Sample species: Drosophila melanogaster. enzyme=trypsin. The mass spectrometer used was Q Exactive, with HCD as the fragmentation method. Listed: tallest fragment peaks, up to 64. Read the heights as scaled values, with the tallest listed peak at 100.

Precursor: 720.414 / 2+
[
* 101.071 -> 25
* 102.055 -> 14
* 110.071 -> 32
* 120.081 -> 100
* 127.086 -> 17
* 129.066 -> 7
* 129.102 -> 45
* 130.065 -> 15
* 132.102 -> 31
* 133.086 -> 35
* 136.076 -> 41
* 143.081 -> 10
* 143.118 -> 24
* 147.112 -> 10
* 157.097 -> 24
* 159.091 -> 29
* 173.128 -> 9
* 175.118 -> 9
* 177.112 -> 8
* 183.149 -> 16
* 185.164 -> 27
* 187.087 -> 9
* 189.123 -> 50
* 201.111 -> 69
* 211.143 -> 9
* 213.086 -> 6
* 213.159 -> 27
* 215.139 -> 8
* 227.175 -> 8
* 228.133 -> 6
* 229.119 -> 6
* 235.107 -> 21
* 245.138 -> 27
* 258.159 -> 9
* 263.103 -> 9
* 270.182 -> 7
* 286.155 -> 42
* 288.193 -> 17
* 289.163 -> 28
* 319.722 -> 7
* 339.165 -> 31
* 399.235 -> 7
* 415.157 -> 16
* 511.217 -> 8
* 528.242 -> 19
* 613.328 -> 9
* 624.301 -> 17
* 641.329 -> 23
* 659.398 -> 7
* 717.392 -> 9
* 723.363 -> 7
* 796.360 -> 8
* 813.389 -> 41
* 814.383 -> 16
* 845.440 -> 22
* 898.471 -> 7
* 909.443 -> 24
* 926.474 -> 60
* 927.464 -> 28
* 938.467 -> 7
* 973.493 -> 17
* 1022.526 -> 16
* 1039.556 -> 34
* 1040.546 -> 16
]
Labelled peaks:
- 926.474: b8
- 189.123: y2
- 286.155: b2
- 813.389: b7
- 1039.556: b9
- 132.102: y1
- 159.091: W immonium
- 101.071: Q immonium
- 909.443: b8-NH3
- 288.193: y3
- 415.157: int. NQGD
- 1022.526: b9-NH3
- 258.159: a2
- 796.360: b7-NH3
- 270.182: y3-H2O
- 898.471: a8
- 399.235: b3
Best match: VWINQGDIILVGL
Posterior probability: 0.99
Not ruled out: n/a
Formula: C68H110N16O18
Explained intensity: 32%
Bond coverage: 8 of 12
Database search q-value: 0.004
Termini: one end was not made by the enzyme
Residues whose order the peaks leave open: V1-W2, N4-D7